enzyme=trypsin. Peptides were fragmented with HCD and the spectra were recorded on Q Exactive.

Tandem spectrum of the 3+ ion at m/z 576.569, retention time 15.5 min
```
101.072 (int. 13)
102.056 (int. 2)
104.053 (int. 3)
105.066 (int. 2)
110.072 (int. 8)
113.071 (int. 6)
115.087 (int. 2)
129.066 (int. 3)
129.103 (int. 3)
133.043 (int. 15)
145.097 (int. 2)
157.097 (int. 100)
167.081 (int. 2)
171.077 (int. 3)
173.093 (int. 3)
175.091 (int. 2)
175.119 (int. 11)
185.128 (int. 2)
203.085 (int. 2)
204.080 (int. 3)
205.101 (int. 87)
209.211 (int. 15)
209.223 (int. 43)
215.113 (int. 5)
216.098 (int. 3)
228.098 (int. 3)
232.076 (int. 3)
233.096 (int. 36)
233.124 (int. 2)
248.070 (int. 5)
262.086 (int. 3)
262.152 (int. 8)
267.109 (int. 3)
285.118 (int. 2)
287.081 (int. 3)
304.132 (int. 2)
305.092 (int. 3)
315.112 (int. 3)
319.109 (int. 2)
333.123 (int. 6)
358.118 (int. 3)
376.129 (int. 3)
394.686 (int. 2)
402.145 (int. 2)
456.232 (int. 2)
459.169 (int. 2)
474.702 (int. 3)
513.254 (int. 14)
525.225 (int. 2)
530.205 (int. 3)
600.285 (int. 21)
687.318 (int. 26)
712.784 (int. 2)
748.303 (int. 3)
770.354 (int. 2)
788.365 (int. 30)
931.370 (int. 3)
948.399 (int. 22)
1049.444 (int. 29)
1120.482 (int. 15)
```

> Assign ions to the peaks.
175.119 is y1 | 262.152 is y2 | 456.232 is y4 | 513.254 is y5 | 600.285 is y6 | 687.318 is y7 | 788.365 is y8 | 394.686 is y8++ | 948.399 is y9 | 474.702 is y9++ | 1049.444 is y10 | 525.225 is y10++ | 1120.482 is y11 | 712.784 is y14++ | 748.303 is y15++ | 233.096 is b2 | 304.132 is b3 | 770.354 is y8-H2O | 931.370 is y9-NH3 | 205.101 is a2 | 101.072 is internal-AG-CO | 129.066 is internal-AG | 145.097 is internal-AT-CO | 173.093 is internal-AT | 175.091 is internal-MA-CO | 203.085 is internal-MA | 204.080 is internal-C(+57.02)A-CO | 216.098 is internal-AGS | 232.076 is internal-C(+57.02)A | 248.070 is internal-SC(+57.02) | 262.086 is internal-TC(+57.02) | 287.081 is internal-GSC(+57.02)-H2O | 305.092 is internal-GSC(+57.02) | 315.112 is internal-C(+57.02)AT-H2O | 319.109 is internal-SC(+57.02)A | 333.123 is internal-C(+57.02)AT | 376.129 is internal-AGSC(+57.02) | 104.053 is immonium M | 110.072 is immonium H | 133.043 is immonium C(cam)

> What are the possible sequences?
TMAGSC(+57.02)ATC(+57.02)TSSGGHSR, almost certain, 99%

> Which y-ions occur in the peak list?
y1, y2, y4, y5, y6, y7, y8, y9, y10, y11, y14 and y15.

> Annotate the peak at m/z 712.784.
m/z 712.784 is assigned as y14++, that is, the last 14 residues (GSCATCTSSGGHSR), charge 2+.

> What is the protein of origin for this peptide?
Uncharacterized protein (BOX15_Mlig025292g1, A0A267EGT8), residues 119 to 135 (not unique: other genes encoding it, 2).